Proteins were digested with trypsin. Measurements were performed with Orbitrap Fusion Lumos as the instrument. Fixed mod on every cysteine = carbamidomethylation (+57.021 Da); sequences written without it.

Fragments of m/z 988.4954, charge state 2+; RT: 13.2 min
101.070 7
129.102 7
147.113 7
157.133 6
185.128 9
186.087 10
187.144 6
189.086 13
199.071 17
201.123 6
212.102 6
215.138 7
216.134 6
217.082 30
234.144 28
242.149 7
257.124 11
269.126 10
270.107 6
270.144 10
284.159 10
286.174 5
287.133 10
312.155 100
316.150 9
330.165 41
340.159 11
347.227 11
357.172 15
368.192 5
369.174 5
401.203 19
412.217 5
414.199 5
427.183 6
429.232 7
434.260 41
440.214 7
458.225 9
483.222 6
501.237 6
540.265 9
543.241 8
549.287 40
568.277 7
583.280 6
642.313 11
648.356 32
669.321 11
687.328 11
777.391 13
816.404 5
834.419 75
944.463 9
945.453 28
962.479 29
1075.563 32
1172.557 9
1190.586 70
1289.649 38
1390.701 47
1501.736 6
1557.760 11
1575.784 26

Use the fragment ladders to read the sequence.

Precursor m/z 988.4954, charge 2+, neutral mass 1974.976 Da.

We read the y series from the C-terminus, starting from water plus a proton (19.018):
y1 147.113: +128.095 = K
y2 234.144: +87.031 = S
y3 347.227: +113.083 = L/I
y4 434.260: +87.033 = S
y5 549.287: +115.027 = D
y6 648.356: +99.069 = V
y7 777.391: +129.035 = E
y8 834.419: +57.028 = G
y9 962.479: +128.060 = Q
y10 1075.563: +113.084 = L/I
y11 1190.586: +115.023 = D
y12 1289.649: +99.063 = V
y13 1390.701: +101.052 = T
y15 1575.784: +185.083 = possibly A + N, or G + Q (order not shown)
From the end of the y ladder to the whole peptide (MH+): 400.20 = a gap, left open

Reading the b ions from the N-terminus, with a proton (1.007) as the start:
b2 217.082: +216.075 = possibly D + T, or E + S (order not shown)
b3 330.165: +113.083 = L/I
b4 401.203: +71.038 = A
b5 458.225: +57.022 = G
b7 687.328: +229.103 = possibly Q + T (order not shown)

Joining the ladders at b 458.225 and y 1390.701: 128.06 = Q

Partial sequence: <216.075>LAGQTVDLQGEVDSLSK. L = Leu or Ile.

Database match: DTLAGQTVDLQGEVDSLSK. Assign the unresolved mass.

DT weighs 216.075, for the gap of 216.075.
The whole peptide comes to 1974.975 Da, against 1974.976 measured.

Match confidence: 0.99
Peaks accounted for:
101.070 immonium Q
129.102 y1-H2O
147.113 y1
157.133 LA-CO internal
185.128 LA internal
186.087 GQ internal
187.144 TL-CO internal
189.086 a2
199.071 b2-H2O
201.123 TV internal
215.138 TL internal
216.134 y2-H2O
217.082 b2
234.144 y2
242.149 LQ internal
257.124 AGQ internal
269.126 GQT-H2O internal
286.174 TLA internal
287.133 GQT internal
312.155 b3-H2O
316.150 TVD internal
330.165 b3
347.227 y3
401.203 b4
414.199 DLQG internal
429.232 TVDL internal
434.260 y4
440.214 b5-H2O
458.225 b5
549.287 y5
568.277 b6-H2O
648.356 y6
669.321 b7-H2O
687.328 b7
777.391 y7
816.404 y8-H2O
834.419 y8
944.463 y9-H2O
945.453 y9-NH3
962.479 y9
1075.563 y10
1190.586 y11
1289.649 y12
1390.701 y13
1501.736 y14-NH3
1557.760 y15-H2O
1575.784 y15